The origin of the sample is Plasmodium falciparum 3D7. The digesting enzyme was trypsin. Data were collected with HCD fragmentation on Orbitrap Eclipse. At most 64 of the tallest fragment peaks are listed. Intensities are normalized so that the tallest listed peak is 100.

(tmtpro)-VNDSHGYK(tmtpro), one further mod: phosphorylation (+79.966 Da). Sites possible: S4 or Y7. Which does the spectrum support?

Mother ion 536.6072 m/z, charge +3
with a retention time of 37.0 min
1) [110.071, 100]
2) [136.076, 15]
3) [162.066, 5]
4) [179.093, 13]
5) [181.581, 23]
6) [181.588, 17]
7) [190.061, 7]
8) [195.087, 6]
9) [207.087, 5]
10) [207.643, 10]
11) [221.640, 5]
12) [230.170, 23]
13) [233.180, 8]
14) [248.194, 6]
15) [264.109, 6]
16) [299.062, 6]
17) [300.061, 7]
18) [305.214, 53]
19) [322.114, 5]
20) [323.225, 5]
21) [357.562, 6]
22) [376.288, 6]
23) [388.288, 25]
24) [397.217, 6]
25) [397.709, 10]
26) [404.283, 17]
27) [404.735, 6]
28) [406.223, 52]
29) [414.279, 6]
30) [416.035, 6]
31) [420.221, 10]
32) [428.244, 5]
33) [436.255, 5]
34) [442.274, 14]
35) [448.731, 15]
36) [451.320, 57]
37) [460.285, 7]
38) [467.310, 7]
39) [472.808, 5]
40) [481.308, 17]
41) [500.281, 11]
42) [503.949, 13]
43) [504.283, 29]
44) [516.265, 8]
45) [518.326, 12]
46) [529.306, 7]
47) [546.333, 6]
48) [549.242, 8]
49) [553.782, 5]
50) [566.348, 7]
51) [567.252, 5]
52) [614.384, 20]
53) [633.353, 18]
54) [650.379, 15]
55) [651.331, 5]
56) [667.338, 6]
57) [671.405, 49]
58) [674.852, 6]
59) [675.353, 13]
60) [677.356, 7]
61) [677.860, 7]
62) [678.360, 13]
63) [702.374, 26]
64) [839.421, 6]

The modification must be on S4, not on Y7, to fit y4++ at 404.735, y2 at 614.384 and y3 at 671.405. S4 bears the modification, and the peptide is (tmtpro)-VNDS(ph)HGYK(tmtpro).

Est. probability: 0.99
Annotated peaks: [(451.320, "y1"), (614.384, "y2"), (671.405, "y3"), (404.735, "y4++"), (404.283, "b1"), (518.326, "b2"), (633.353, "b3"), (553.782, "y7-H3PO4++"), (702.374, "b4-H3PO4"), (420.221, "b5-H3PO4++"), (448.731, "b6-H3PO4++"), (376.288, "a1"), (503.949, "precursor-H3PO4+++"), (195.087, "internal HG"), (110.071, "Imm-H"), (136.076, "Imm-Y"), (305.214, "whole tag")]